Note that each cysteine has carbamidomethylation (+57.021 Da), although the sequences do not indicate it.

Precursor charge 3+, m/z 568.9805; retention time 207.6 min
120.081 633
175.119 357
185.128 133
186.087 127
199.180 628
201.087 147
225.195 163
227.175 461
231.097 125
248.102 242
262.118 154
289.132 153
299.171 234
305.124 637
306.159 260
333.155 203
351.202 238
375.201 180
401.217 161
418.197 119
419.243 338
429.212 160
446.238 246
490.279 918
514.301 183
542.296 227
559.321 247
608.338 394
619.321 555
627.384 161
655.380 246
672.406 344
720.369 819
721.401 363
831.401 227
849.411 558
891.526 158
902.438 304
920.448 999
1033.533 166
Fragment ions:
y1+ +R 175.12
y2+ +M 306.16
y3+ +L 419.24
y4+ +A 490.28
y5+ +E 619.32
y6+ +T 720.37
y7+ +Q(deam) 849.41
y8+ +A 920.45
y9+ +L 1033.53
b2+ +IL 227.18
b6+ 672.41
y2-NH3+ 289.13
y7-H2O+ 831.40
y8-H2O+ 902.44
b6-NH3+ 655.38
a2+ 199.18
int. LA 185.13
int. AN 186.09
int. AQ(deam) 201.09
int. Q(deam)T 231.10
int. NF 262.12
int. LAN 299.17
int. ANF 333.16
int. NFL 375.20
int. LANF 446.24
imm. F 120.08
Best candidate: ILLANFLAQ(deam)TEALMR - 99%
Mods: deamidation on Q9 | Calculated monoisotopic mass: 1703.9280 Da | Precursor error: -4.9 ppm | Share of listed intensity explained: 73% | Backbone bonds with an ion: 10 of 14 | From protein: Glucose-6-phosphate isomerase (GPI, P06744) | Position in protein: 424-438 | Taxon: Homo sapiens | Observed mass: 1703.920 Da

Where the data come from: Origin (species): Homo sapiens. Method-development study that tests isoelectric focusing of peptides on immobilized pH gradient (IPG) strips as a first fractionation dimension for deep shotgun proteomics of HEK293 cells. Different strip types, strip cutting schemes (e.g. 6 versus 24 pieces), peptide loads (25 µg, 250 µg, 1 mg) and elution steps were compared, with unfractionated digests as reference. Protein cleavage by trypsin. Fragmentation type: HCD.